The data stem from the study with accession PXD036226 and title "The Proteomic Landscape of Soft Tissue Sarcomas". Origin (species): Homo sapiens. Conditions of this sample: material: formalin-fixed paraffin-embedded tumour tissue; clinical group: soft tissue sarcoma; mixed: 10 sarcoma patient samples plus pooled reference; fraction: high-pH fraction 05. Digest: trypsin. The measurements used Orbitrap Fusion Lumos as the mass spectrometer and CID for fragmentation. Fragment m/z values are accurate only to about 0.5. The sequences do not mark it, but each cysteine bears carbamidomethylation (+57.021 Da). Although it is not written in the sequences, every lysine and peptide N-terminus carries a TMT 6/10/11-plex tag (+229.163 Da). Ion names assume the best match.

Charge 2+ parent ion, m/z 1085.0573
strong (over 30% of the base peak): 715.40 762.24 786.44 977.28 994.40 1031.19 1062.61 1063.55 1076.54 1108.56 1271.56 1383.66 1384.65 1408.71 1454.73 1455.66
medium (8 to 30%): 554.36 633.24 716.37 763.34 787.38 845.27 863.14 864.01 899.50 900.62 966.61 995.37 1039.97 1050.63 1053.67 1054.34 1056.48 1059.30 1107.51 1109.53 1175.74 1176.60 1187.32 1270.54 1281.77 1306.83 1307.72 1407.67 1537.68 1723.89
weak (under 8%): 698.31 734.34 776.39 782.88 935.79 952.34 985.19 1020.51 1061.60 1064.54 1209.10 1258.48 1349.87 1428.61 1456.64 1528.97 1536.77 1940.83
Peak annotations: 715.40 is y7; 786.44 is y8; 899.50 is y9; 1062.61 is y10; 1175.74 is y11; 1306.83 is y12; 1407.67 is y13; 1536.77 is y14; 633.24 is b4; 762.24 is b5; 994.40 is b7; 1107.51 is b8; 1270.54 is b9; 1383.66 is b10; 1454.73 is b11; 698.31 is y7-NH3; 845.27 is b6-H2O; 734.34 is a5; 716.37 is y7 13C; 763.34 is b5 13C; 787.38 is y8 13C; 995.37 is b7 13C; 1176.60 is y11 13C; 1307.72 is y12 13C
Peptide candidates:
1. GCGEQ[Deamidated]TMIYLAPTLAASR	0.90
Elemental formula: C90[13C]4H154N23[15N]O30S2
Calculated mass: 2168.0809 Da
Precursor error: +8.8 ppm
Matched intensity: 40%
Backbone bonds with an ion: 8 of 17
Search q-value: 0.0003
Observed mass: 2168.100 Da